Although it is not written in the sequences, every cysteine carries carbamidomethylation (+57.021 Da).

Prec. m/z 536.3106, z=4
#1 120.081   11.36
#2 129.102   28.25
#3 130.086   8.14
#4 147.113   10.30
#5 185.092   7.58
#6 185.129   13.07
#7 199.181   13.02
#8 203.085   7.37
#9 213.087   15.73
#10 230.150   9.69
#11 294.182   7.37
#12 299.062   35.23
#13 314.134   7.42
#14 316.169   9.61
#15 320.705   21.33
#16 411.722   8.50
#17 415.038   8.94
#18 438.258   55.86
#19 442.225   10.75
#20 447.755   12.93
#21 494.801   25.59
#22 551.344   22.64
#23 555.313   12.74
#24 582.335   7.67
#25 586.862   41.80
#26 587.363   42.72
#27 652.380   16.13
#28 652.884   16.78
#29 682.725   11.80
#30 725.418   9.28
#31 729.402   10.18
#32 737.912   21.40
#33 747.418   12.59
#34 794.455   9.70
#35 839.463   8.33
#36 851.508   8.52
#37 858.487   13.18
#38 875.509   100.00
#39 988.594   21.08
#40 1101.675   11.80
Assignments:
- 120.081: imm. F
- 129.102: y1-H2O+
- 130.086: y1-NH3+
- 147.113: y1+
- 185.092: a2+
- 185.129: int AL
- 203.085: int MA
- 213.087: b2+
- 230.150: int TK
- 294.182: y2+
- 314.134: b3+
- 316.169: int MAL
- 411.722: b8-NH3++
- 438.258: y7++
- 442.225: b4+
- 494.801: y8++
- 551.344: y9++
- 555.313: b5+
- 582.335: int PIRSQ
- 586.862: y10++
- 587.363: y10++ isotope
- 652.380: y11++
- 652.884: y11++ isotope
- 725.418: b7+
- 729.402: y13-NH3++
- 737.912: y13++
- 794.455: y14++
- 839.463: b8+
- 858.487: y7-NH3+
- 875.509: y7+
- 988.594: y8+
- 1101.675: y9+
Proposed sequence: PDTKLIGNMALLPIRSQFK
ID confidence: 0.99
Other possibilities: none
Calculated monoisotopic mass: 2141.2031 Da | Error: +4.8 ppm | Intensity explained: 83% | Protein: Actin-related protein 2/3 complex subunit 3 (ARPC3, O15145) | Protein's organism: Homo sapiens | Order not fixed by the main ion series: P1-D2, P13-Q17

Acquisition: Origin (species): Homo sapiens. The fragmentation method was HCD.